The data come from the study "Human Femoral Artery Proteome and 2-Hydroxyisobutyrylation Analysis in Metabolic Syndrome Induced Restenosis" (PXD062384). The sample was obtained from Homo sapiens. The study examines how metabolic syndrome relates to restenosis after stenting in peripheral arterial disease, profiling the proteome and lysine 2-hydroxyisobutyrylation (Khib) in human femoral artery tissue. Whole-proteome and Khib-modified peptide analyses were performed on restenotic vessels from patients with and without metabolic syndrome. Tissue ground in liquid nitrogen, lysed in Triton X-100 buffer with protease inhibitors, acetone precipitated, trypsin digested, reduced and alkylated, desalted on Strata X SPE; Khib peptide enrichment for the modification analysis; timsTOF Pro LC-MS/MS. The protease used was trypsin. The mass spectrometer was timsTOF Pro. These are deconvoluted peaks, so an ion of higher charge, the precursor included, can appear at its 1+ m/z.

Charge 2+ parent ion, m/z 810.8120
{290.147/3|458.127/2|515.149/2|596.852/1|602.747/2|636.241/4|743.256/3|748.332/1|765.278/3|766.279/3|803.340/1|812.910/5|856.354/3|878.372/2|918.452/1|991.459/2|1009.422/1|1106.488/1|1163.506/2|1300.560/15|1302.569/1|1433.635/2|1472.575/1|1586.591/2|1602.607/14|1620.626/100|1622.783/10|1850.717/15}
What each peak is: 290.147 y2, 458.127 b3, 515.149 b4, 636.241 y5, 743.256 b6, 765.278 y6, 856.354 b7, 878.372 y7, 991.459 y8, 1106.488 y9, 1163.506 y10, 1300.560 y11, 1620.626 precursor
Suggested sequence: C[Carbamidomethyl]C[Carbamidomethyl]HGDLLEC[Carbamidomethyl]ADDR - firm, 99%
Theoretical neutral mass: 1619.6127 Da
Error: -2.0 ppm
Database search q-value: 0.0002